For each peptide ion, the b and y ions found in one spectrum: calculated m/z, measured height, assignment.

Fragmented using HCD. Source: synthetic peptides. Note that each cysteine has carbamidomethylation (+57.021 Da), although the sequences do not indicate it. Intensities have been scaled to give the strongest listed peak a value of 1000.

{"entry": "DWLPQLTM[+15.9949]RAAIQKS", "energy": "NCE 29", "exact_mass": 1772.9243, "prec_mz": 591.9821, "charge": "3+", "data": [
  {"Mz": 106.0499, "rel": 30, "annotation": "y1"},
  {"Mz": 234.1448, "rel": 50, "annotation": "y2"},
  {"Mz": 302.1135, "rel": 640, "annotation": "b2"},
  {"Mz": 362.2034, "rel": 20, "annotation": "y3"},
  {"Mz": 415.1976, "rel": 60, "annotation": "b3"},
  {"Mz": 475.2875, "rel": 10, "annotation": "y4"},
  {"Mz": 511.2766, "rel": 10, "annotation": "y9++"},
  {"Mz": 567.8186, "rel": 20, "annotation": "y10++"},
  {"Mz": 631.8479, "rel": 40, "annotation": "y11++"},
  {"Mz": 680.3743, "rel": 1000, "annotation": "y12++"},
  {"Mz": 736.9163, "rel": 230, "annotation": "y13++"},
  {"Mz": 1021.5459, "rel": 10, "annotation": "y9"},
  {"Mz": 1134.6300, "rel": 10, "annotation": "y10"}
]}

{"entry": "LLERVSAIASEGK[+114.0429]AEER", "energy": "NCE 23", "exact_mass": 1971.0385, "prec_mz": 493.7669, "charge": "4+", "data": [
  {"Mz": 175.1190, "rel": 20, "annotation": "y1"},
  {"Mz": 227.1754, "rel": 130, "annotation": "b2"},
  {"Mz": 304.1616, "rel": 50, "annotation": "y2"},
  {"Mz": 306.1974, "rel": 10, "annotation": "b5++"},
  {"Mz": 349.7134, "rel": 30, "annotation": "b6++"},
  {"Mz": 373.6932, "rel": 30, "annotation": "y5++"},
  {"Mz": 385.2320, "rel": 50, "annotation": "b7++"},
  {"Mz": 401.8703, "rel": 40, "annotation": "y10+++"},
  {"Mz": 402.2039, "rel": 100, "annotation": "y6++"},
  {"Mz": 433.2041, "rel": 60, "annotation": "y3"},
  {"Mz": 441.7740, "rel": 40, "annotation": "b8++"},
  {"Mz": 466.7253, "rel": 30, "annotation": "y7++"},
  {"Mz": 477.2926, "rel": 30, "annotation": "b9++"},
  {"Mz": 490.2755, "rel": 20, "annotation": "b13+++"},
  {"Mz": 504.2412, "rel": 160, "annotation": "y4"},
  {"Mz": 510.2412, "rel": 160, "annotation": "y8++"},
  {"Mz": 512.3191, "rel": 10, "annotation": "b4"},
  {"Mz": 520.8086, "rel": 10, "annotation": "b10++"},
  {"Mz": 539.6165, "rel": 20, "annotation": "y14+++"},
  {"Mz": 545.7598, "rel": 300, "annotation": "y9++"},
  {"Mz": 556.9687, "rel": 10, "annotation": "b15+++"},
  {"Mz": 582.6307, "rel": 1000, "annotation": "y15+++"},
  {"Mz": 585.3299, "rel": 10, "annotation": "b11++"},
  {"Mz": 602.3018, "rel": 90, "annotation": "y10++"},
  {"Mz": 611.3875, "rel": 20, "annotation": "b5"},
  {"Mz": 620.3254, "rel": 530, "annotation": "y16+++"},
  {"Mz": 637.8204, "rel": 50, "annotation": "y11++"},
  {"Mz": 681.3364, "rel": 30, "annotation": "y12++"},
  {"Mz": 698.4196, "rel": 20, "annotation": "b6"},
  {"Mz": 746.3792, "rel": 10, "annotation": "y5"},
  {"Mz": 769.4567, "rel": 160, "annotation": "b7"},
  {"Mz": 803.4006, "rel": 50, "annotation": "y6"},
  {"Mz": 882.5407, "rel": 30, "annotation": "b8"},
  {"Mz": 932.4432, "rel": 10, "annotation": "y7"},
  {"Mz": 953.5778, "rel": 10, "annotation": "b9"},
  {"Mz": 1019.4752, "rel": 20, "annotation": "y8"}
]}

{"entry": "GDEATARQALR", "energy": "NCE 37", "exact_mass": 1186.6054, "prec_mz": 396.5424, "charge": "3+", "data": [
  {"Mz": 173.0557, "rel": 432, "annotation": "b2"},
  {"Mz": 175.1190, "rel": 865, "annotation": "y1"},
  {"Mz": 288.2030, "rel": 135, "annotation": "y2"},
  {"Mz": 302.0983, "rel": 54, "annotation": "b3"},
  {"Mz": 322.2036, "rel": 122, "annotation": "y5++"},
  {"Mz": 357.7221, "rel": 406, "annotation": "y6++"},
  {"Mz": 359.2401, "rel": 230, "annotation": "y3"},
  {"Mz": 408.2459, "rel": 771, "annotation": "y7++"},
  {"Mz": 443.7645, "rel": 1000, "annotation": "y8++"},
  {"Mz": 487.2987, "rel": 392, "annotation": "y4"},
  {"Mz": 508.2858, "rel": 514, "annotation": "y9++"},
  {"Mz": 565.7993, "rel": 14, "annotation": "y10++"}
]}

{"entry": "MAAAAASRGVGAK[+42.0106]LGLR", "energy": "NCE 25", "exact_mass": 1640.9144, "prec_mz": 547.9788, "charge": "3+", "data": [
  {"Mz": 203.0849, "rel": 170, "annotation": "b2"},
  {"Mz": 274.1220, "rel": 120, "annotation": "b3"},
  {"Mz": 345.1591, "rel": 50, "annotation": "b4"},
  {"Mz": 345.2245, "rel": 10, "annotation": "y3"},
  {"Mz": 378.7400, "rel": 10, "annotation": "y7++"},
  {"Mz": 416.1962, "rel": 20, "annotation": "b5"},
  {"Mz": 443.7318, "rel": 10, "annotation": "b10++"},
  {"Mz": 458.3085, "rel": 20, "annotation": "y4"},
  {"Mz": 534.8354, "rel": 10, "annotation": "y10++"},
  {"Mz": 578.3515, "rel": 70, "annotation": "y11++"},
  {"Mz": 592.8138, "rel": 10, "annotation": "b13++"},
  {"Mz": 613.8701, "rel": 250, "annotation": "y12++"},
  {"Mz": 628.4141, "rel": 10, "annotation": "y5"},
  {"Mz": 649.3886, "rel": 460, "annotation": "y13++"},
  {"Mz": 684.9072, "rel": 430, "annotation": "y14++"},
  {"Mz": 720.4257, "rel": 1000, "annotation": "y15++"},
  {"Mz": 755.9443, "rel": 420, "annotation": "y16++"},
  {"Mz": 886.4564, "rel": 10, "annotation": "b10"}
]}

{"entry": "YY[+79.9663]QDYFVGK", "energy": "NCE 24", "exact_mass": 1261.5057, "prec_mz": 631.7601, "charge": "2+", "data": [
  {"Mz": 147.1128, "rel": 130, "annotation": "y1"},
  {"Mz": 204.1343, "rel": 1000, "annotation": "y2"},
  {"Mz": 303.2027, "rel": 410, "annotation": "y3"},
  {"Mz": 407.1003, "rel": 980, "annotation": "b2"},
  {"Mz": 450.2711, "rel": 380, "annotation": "y4"},
  {"Mz": 535.1588, "rel": 260, "annotation": "b3"},
  {"Mz": 550.2285, "rel": 10, "annotation": "y8++"},
  {"Mz": 613.3344, "rel": 310, "annotation": "y5"},
  {"Mz": 650.1858, "rel": 340, "annotation": "b4"},
  {"Mz": 728.3614, "rel": 440, "annotation": "y6"},
  {"Mz": 813.2491, "rel": 220, "annotation": "b5"},
  {"Mz": 856.4199, "rel": 970, "annotation": "y7"},
  {"Mz": 960.3175, "rel": 260, "annotation": "b6"},
  {"Mz": 1059.3860, "rel": 220, "annotation": "b7"},
  {"Mz": 1099.4496, "rel": 550, "annotation": "y8"},
  {"Mz": 1116.4073, "rel": 50, "annotation": "b8"}
]}